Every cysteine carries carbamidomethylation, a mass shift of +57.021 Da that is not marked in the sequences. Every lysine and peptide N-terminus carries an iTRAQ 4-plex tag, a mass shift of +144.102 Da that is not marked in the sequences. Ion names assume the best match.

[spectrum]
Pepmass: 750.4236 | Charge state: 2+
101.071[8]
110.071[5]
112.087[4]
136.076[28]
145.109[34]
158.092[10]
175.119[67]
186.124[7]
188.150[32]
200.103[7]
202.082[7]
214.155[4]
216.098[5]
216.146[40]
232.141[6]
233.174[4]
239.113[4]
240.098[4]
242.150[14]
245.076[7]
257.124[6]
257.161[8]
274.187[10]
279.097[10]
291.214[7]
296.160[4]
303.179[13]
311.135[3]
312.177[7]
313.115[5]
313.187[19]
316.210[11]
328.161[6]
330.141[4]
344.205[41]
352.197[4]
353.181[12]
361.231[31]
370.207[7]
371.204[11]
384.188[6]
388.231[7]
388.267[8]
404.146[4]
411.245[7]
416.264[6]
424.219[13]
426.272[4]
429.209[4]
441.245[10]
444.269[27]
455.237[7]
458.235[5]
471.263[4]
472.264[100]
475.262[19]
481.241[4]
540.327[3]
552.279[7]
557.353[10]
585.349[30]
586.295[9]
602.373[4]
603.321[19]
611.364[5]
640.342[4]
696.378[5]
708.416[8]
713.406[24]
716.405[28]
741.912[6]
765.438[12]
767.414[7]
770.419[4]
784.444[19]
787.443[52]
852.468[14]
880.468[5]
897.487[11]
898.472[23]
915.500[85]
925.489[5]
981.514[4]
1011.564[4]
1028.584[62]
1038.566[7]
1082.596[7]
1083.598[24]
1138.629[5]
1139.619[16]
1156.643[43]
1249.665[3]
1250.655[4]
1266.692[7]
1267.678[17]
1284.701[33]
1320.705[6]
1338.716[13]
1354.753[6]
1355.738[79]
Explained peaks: y(1) +R at 175.119; y(2) +V at 274.187; y(3) +N at 388.231; y(4) +S at 475.262; y(5) +Q at 603.321; y(6) +L at 716.405; y(7) +A at 787.443; y(8) +Q at 915.500; y(9) +I at 1028.584; y(10) +Q at 1156.643; y(11) +Q at 1284.701; b(1) +A at 216.146; b(2) +Q at 344.205; b(3) +Q at 472.264; b(4) +I at 585.349; b(5) +Q at 713.406; b(6) +A at 784.444; y(1)-17 at 158.092; y(2)-17 at 257.161; y(3)-17 at 371.204; y(4)-17 at 458.235; y(5)-17 at 586.295; y(7)-17 at 770.419; y(8)-18 at 897.487; y(8)-17 at 898.472; y(9)-17 at 1011.564; y(10)-18 at 1138.629; y(10)-17 at 1139.619; y(11)-18 at 1266.692; y(11)-17 at 1267.678; b(3)-17 at 455.237; b(5)-17 at 696.378; b(6)-17 at 767.414; a(1) at 188.150; a(2) at 316.210; a(3) at 444.269; a(4) at 557.353; precursor-17^2 at 741.912; internal QA at 200.103; internal SN at 202.082; internal QI-28 at 214.155; internal QS at 216.098; internal QI at 242.150; internal QQ at 257.124; internal IQA at 313.187; internal QSN at 330.141; internal QQI at 370.207; internal IQAL at 426.272; internal QSNV at 429.209; internal QIQA at 441.245; imm(Q) at 101.071; imm(R-17) at 112.087; intact tag at 145.109
Interpretation: AQQIQALQSNVR (very high, 99%)
Modifications: only the fixed ones | Elemental formula: C60[13C]3H110N21[15N]O20 | Monoisotopic mass: 1498.8338 Da | Error: -0.8 ppm | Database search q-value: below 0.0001 | Precursor neutral mass: 1498.833 Da

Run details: Sample source (organism): Mus musculus. Cmtm4 knockout mice made by CRISPR-Cas9 show male infertility. Sperm proteins from pooled knockout and wild-type mice were compared by iTRAQ-labelled quantitative proteomics. The sample: material: sperm; itraq mix: Cmtm4 knockout and wild type. Cleaved with trypsin. Instrument | Q Exactive.